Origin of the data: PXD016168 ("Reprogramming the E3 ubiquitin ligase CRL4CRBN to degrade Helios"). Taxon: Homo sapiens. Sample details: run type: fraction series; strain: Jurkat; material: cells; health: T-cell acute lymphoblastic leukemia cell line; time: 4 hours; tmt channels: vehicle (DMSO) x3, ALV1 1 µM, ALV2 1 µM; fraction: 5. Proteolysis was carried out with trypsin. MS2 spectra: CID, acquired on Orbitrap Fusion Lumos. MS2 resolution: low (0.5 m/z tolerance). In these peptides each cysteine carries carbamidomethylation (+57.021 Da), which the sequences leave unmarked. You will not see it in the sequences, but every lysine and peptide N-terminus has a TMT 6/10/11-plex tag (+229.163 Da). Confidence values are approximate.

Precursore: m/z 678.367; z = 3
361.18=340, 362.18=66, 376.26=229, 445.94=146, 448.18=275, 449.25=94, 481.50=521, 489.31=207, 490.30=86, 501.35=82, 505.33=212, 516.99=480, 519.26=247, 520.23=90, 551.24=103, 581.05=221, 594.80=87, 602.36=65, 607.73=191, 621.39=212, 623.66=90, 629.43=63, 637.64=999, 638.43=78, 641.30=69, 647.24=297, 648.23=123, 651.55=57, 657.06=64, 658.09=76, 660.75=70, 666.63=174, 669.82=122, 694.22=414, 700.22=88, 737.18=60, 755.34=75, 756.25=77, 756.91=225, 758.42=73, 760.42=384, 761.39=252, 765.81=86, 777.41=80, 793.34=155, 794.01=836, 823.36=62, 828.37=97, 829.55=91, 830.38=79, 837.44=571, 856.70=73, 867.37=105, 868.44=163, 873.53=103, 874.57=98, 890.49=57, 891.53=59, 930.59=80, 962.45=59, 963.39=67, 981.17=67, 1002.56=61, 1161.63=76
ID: YGTPELAAQIIQASGER
P(correct): 99%
Calculated mass: 2032.0792 Da | Explained intensity: 52% | Bonds covered: 11 of 16 | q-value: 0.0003 | From protein: Ligand of Numb protein X 2 (LNX2, Q8N448) | Neutral mass: 2032.079 Da | Order not shown by the fragments: Y1-T3, P4-E5, G15-R17
Peak assignments: 637.64 is b10^2+ | 837.44 is b14^2+ | 481.50 is b7^2+ | 516.99 is b8^2+ | 694.22 is b11^2+ | 760.42 is y7 | 361.18 is y3 | 647.24 is y6 | 448.18 is y4 | 519.26 is y5 | 581.05 is b9^2+ | 793.34 is b13^2+ | 648.23 is y6 isotope | 551.24 is b3 | 873.53 is y8 | 449.25 is y4 isotope | 520.23 is y5 isotope | 501.35 is y9^2+ | 777.41 is b5 | 362.18 is y3 isotope | 890.49 is b6